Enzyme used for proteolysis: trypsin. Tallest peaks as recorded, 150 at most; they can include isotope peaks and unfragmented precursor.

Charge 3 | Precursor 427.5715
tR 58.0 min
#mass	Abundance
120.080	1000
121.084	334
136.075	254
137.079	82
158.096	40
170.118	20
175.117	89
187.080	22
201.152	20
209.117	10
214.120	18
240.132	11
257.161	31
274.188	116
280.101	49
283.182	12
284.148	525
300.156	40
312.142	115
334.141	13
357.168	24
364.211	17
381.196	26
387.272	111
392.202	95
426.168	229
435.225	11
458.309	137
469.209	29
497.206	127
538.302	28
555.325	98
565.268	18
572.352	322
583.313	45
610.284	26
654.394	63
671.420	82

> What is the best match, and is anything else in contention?
FYDAIVNALVR (prob. 99%)

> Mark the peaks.
immonium F at 120.08 | immonium Y at 136.08 | y1 at 175.12 | VN internal at 214.12 | y2-NH3 at 257.16 | y2 at 274.19 | DAI internal at 300.16 | y3 at 387.27 | y4 at 458.31 | a4 at 469.21 | b4 at 497.21 | y5-NH3 at 555.33 | y5 at 572.35 | b5 at 610.28 | y6-NH3 at 654.39 | y6 at 671.42